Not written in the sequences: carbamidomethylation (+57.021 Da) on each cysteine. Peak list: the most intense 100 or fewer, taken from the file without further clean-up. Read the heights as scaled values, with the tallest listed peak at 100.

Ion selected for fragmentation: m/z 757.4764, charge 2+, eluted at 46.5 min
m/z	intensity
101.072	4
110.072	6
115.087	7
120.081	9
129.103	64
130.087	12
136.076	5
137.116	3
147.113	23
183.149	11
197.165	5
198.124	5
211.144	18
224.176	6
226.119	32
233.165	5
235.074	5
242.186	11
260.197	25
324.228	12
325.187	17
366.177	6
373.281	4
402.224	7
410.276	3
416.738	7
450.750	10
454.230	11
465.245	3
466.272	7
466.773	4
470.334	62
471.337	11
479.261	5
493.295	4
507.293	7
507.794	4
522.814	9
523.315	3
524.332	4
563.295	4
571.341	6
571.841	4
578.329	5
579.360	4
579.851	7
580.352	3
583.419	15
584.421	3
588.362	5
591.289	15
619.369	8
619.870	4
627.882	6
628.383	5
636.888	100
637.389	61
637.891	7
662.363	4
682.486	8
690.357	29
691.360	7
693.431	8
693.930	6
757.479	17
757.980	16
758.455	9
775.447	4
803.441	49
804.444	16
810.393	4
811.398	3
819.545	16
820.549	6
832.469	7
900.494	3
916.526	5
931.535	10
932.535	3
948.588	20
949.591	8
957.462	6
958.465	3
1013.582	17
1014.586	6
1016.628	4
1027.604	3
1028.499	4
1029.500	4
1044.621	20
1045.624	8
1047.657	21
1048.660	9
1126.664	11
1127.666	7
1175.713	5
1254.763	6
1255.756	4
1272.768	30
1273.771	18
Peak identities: 101.072 (immonium Q); 110.072 (immonium H); 129.103 (y1-H2O); 130.087 (y1-NH3); 147.113 (y1); 183.149 (int. LP-CO); 198.124 (int. PQ-CO); 211.144 (int. LP); 224.176 (b2-H2O); 226.119 (int. PQ); 242.186 (b2); 260.197 (y2); 324.228 (int. LPL); 325.187 (int. PQV); 366.177 (int. VEH); 373.281 (y3); 410.276 (y7(2+)); 416.738 (b7(2+)); 454.230 (int. PQVE); 465.245 (int. VEHV); 466.272 (b8(2+)); 466.773 (b8(2+) iso1); 470.334 (y4); 471.337 (y4 iso1); 479.261 (int. EHVL); 522.814 (b9(2+)); 523.315 (b9(2+) iso1); 524.332 (y9(2+)); 571.341 (b10(2+)); 571.841 (b10(2+) iso1); 579.360 (y10-H2O(2+)); 579.851 (y10-NH3(2+)); 580.352 (y10-NH3(2+) iso1); 583.419 (y5); 584.421 (y5 iso1); 588.362 (y10(2+)); 591.289 (int. PQVEH); 619.369 (b11-NH3(2+)); 619.870 (b11-NH3(2+) iso1); 627.882 (b11(2+)); 628.383 (b11(2+) iso1); 636.888 (y11(2+)); 637.389 (y11(2+) iso1); 637.891 (y11(2+) iso2); 682.486 (y6); 690.357 (int. PQVEHV); 691.360 (int. PQVEHV iso1); 693.431 (y12(2+)); 693.930 (y12(2+) iso1); 757.479 (prec(2+)); 757.980 (prec(2+) iso1); 819.545 (y7); 820.549 (y7 iso1); 832.469 (b7); 931.535 (b8); 932.535 (b8 iso1); 948.588 (y8); 949.591 (y8 iso1); 1016.628 (a9); 1027.604 (b9-NH3); 1044.621 (b9); 1045.624 (b9 iso1); 1047.657 (y9); 1048.660 (y9 iso1); 1175.713 (y10); 1254.763 (b11); 1255.756 (b11 iso1); 1272.768 (y11); 1273.771 (y11 iso1)
Leading candidate: KLPQVEHVLPLLK (0.99)
PTMs: none
Chemical formula: C72H124N18O17
Theoretical neutral mass: 1512.9392 Da
Error: -0.6 ppm
Share of listed intensity explained: 80%
Bond coverage: 12 of 12
From protein: Exosome RNA helicase MTR4 (MTREX, P42285)
Species: Homo sapiens
Stretches of unproven order: none

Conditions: The sample originates from Homo sapiens. The digesting enzyme was trypsin. The method of fragmentation was HCD.